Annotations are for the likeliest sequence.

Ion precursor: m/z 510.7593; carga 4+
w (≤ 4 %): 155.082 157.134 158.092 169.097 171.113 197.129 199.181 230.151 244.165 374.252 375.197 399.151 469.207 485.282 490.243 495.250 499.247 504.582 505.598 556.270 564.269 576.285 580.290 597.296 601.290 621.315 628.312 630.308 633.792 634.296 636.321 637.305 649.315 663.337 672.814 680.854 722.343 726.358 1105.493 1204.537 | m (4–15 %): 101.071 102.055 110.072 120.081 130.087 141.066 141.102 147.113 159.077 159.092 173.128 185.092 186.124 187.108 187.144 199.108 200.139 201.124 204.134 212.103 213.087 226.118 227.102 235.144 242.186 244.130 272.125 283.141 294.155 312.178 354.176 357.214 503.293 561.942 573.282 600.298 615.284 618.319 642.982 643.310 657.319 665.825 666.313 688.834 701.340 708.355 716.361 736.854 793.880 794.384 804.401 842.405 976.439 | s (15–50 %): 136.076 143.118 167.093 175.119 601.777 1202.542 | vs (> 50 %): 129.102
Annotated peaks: 147.113 (y(1)), 374.252 (y(3)), 503.293 (y(4)), 618.319 (y(5)), 804.401 (y(6)), 976.439 (y(7)), 1105.493 (y(8)), 1202.542 (y(9)), 601.777 (y(9)++), 665.825 (y(10)++), 701.340 (y(11)++), 736.854 (y(12)++), 793.880 (y(13)++), 842.405 (y(14)++), 561.942 (y(14)+++), 642.982 (y(16)+++), 242.186 (b(2)), 357.214 (b(3)), 556.270 (b(14)+++), 129.102 (y(1)-H2O), 130.087 (y(1)-NH3), 200.139 (y(2)-H2O), 201.124 (y(2)-NH3), 485.282 (y(4)-H2O), 601.290 (y(5)-NH3), 657.319 (y(10)-NH3++), 283.141 (int(PNA)), 354.176 (int(PNAA)), 399.151 (int(PED[+57.0215])), 102.055 (immonium E), 159.092 (immonium W), 794.384 (y(13)++ isotope)
Best candidate: IKDPNAAKPED[+57.0215]WDERAK, 80%; or IKDPNAAKPE[+57.0215]DWDERAK, 10%
Positional isomers that this scan does not fully resolve.

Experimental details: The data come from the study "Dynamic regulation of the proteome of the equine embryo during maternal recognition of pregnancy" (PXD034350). The biological source of the sample is Equus caballus. Conditions of this sample: material: embryo (conceptus). The proteins underwent trypsin digestion. MS instrument: Q Exactive HF | fragmentation: HCD.